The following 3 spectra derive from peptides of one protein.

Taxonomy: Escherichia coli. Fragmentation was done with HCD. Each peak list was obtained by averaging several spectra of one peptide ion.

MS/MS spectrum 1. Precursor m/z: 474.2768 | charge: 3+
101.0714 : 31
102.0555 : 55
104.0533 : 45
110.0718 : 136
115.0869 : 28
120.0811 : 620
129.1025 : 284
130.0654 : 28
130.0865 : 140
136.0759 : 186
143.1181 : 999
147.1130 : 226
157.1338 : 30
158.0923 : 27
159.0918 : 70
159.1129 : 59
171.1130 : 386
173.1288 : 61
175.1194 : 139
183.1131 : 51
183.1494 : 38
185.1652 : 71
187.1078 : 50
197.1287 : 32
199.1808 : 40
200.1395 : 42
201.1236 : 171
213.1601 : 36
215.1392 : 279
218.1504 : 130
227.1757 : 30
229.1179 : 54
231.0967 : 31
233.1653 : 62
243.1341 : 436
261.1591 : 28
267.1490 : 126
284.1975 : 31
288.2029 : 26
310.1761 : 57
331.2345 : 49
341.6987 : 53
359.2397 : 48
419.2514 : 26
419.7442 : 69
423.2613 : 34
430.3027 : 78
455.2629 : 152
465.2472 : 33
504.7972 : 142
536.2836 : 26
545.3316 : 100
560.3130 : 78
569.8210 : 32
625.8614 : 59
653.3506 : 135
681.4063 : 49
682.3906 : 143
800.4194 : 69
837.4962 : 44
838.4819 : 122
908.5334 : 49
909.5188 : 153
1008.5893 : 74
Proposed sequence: AVLEVAGVHN[Deamidated]VLAK
Reliability: 0.99
Labelled peaks:
- 102.0555: immonium E
- 110.0718: immonium H
- 129.1025: y1-H2O
- 130.0865: y1-NH3
- 143.1181: a2
- 147.1130: y1
- 171.1130: b2
- 185.1652: internal-VL-CO
- 200.1395: y2-H2O
- 201.1236: y2-NH3
- 213.1601: internal-VL
- 215.1392: internal-LE-CO
- 218.1504: y2
- 229.1179: internal-EV
- 243.1341: internal-LE
- 284.1975: b3
- 331.2345: y3
- 341.6987: y6++
- 419.7442: y8++
- 430.3027: y4
- 455.2629: y9++
- 465.2472: internal-HN[Deamidated]VL
- 504.7972: y10++
- 545.3316: y5
- 560.3130: y11-H2O++
- 625.8614: y12++
- 682.3906: y6
- 838.4819: y8
- 909.5188: y9
- 1008.5893: y10

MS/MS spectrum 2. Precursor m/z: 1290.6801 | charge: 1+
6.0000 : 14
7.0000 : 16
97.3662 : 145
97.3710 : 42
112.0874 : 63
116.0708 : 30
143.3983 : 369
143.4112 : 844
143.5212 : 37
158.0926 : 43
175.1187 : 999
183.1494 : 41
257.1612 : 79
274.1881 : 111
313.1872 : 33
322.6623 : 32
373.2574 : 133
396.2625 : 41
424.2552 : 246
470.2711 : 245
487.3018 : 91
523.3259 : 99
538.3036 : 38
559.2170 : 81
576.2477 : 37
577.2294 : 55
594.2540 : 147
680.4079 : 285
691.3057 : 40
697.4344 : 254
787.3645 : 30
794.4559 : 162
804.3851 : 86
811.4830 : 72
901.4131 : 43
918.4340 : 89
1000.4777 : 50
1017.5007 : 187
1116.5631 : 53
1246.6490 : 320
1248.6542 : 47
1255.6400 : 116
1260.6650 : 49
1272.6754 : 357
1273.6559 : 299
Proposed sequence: AYGSTNPINVVR
Reliability: 0.99
Labelled peaks:
- 112.0874: immonium R-NH3
- 175.1187: y1
- 274.1881: y2
- 313.1872: internal-NVV
- 373.2574: y3
- 424.2552: internal-PINV
- 487.3018: y4
- 523.3259: internal-PINVV
- 576.2477: b6-H2O
- 577.2294: b6-NH3
- 594.2540: b6
- 680.4079: y6-NH3
- 691.3057: b7
- 697.4344: y6
- 787.3645: b8-NH3
- 794.4559: y7-NH3
- 804.3851: b8
- 811.4830: y7
- 901.4131: b9-NH3
- 918.4340: b9
- 1000.4777: b10-NH3
- 1017.5007: b10
- 1116.5631: b11
- 1272.6754: parent-H2O
- 1273.6559: parent-NH3

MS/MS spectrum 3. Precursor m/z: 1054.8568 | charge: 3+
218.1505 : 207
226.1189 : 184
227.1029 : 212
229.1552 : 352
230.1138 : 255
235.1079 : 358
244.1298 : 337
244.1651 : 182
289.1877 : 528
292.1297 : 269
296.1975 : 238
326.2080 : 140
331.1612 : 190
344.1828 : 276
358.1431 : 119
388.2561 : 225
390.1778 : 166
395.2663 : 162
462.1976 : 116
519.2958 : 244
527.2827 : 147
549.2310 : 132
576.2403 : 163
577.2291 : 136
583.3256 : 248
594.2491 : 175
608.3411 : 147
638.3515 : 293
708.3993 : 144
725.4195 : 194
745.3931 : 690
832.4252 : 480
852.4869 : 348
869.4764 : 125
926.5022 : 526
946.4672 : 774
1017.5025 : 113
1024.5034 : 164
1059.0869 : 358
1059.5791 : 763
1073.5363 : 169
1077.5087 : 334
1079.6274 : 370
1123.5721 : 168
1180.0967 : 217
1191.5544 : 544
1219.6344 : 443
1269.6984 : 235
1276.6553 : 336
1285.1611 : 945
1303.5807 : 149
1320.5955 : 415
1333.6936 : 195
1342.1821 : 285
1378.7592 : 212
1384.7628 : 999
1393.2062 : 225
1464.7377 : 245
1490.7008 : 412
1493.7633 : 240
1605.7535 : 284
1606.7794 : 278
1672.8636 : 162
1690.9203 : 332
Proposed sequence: AYGSTNPINVVRATIDGLENMNSPEMVAAK
Reliability: 0.99
Labelled peaks:
- 218.1505: y2
- 227.1029: internal-PE
- 235.1079: b2
- 289.1877: y3
- 292.1297: b3
- 358.1431: internal-PEM
- 388.2561: y4
- 462.1976: b5-H2O
- 519.2958: y5
- 576.2403: b6-H2O
- 577.2291: b6-NH3
- 594.2491: b6
- 745.3931: y7
- 832.4252: y8
- 946.4672: y9
- 1017.5025: b10
- 1073.5363: y20++
- 1077.5087: y10
- 1180.0967: y22++
- 1191.5544: y11
- 1276.6553: y24-NH3++
- 1285.1611: y24++
- 1320.5955: y12
- 1342.1821: y25++
- 1464.7377: y28++
- 1490.7008: y14
- 1672.8636: b16

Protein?
Small ribosomal subunit protein uS5 (rpsE, P0A7W1).

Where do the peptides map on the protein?
AVLEVAGVHNVLAK (113-126), AYGSTNPINVVR (127-138), AYGSTNPINVVRATIDGLENMNSPEMVAAK (127-156).

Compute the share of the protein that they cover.
Of 167 residues, they cover 44 (26%).